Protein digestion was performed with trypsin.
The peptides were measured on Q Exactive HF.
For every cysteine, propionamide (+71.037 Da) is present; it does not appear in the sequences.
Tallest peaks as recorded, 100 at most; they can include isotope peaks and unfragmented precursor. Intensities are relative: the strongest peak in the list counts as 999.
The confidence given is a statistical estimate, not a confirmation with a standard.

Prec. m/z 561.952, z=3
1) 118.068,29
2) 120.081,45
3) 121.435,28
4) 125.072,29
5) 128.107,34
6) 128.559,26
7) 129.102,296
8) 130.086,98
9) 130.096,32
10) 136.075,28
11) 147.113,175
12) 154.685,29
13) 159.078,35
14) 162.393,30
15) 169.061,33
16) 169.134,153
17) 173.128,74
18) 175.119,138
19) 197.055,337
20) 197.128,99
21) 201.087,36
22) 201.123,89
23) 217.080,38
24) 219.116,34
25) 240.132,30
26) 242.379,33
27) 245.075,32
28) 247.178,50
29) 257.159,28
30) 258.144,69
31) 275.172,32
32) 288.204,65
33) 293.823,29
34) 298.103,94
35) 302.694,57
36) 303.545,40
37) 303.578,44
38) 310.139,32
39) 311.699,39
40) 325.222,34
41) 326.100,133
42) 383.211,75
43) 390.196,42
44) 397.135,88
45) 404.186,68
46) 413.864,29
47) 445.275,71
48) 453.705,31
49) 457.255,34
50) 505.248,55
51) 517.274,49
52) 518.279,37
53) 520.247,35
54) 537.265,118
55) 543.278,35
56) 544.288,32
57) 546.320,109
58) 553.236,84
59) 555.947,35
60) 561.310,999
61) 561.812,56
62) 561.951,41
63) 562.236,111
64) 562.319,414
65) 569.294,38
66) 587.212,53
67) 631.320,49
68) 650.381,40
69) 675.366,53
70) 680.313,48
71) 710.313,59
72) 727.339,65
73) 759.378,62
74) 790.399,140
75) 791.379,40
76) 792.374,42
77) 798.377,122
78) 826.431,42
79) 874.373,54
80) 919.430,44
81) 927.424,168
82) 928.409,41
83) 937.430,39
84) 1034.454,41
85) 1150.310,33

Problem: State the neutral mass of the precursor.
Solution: 1682.834 Da [(m/z − 1.00728) × 3].

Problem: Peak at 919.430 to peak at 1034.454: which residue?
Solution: A residue mass of 115.027, that of aspartate (D), matches the observed gap of 115.024.

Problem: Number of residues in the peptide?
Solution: A total of 15 residues.

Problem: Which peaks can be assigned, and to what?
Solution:
129.10	y1-H2O+
147.11	y1+
169.13	a2+
790.40	y7+
546.32	y5+
197.13	b2+
130.09	y1-NH3+
383.21	b7++
445.28	y4+
258.14	y2-NH3+
505.25	b9++
675.37	y6+
680.31	y12++
919.43	y8+
1034.45	y9+
561.95	precursor+++
650.38	b6+
555.95	precursor-H2O+++
325.22	b3+
275.17	y2+
257.16	y2-H2O+

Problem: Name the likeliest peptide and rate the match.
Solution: PVKPVEDEDETGLQK
Match confidence: 0.99
Competing matches: n/a

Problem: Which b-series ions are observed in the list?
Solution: b2, b3, b6, b7 and b9.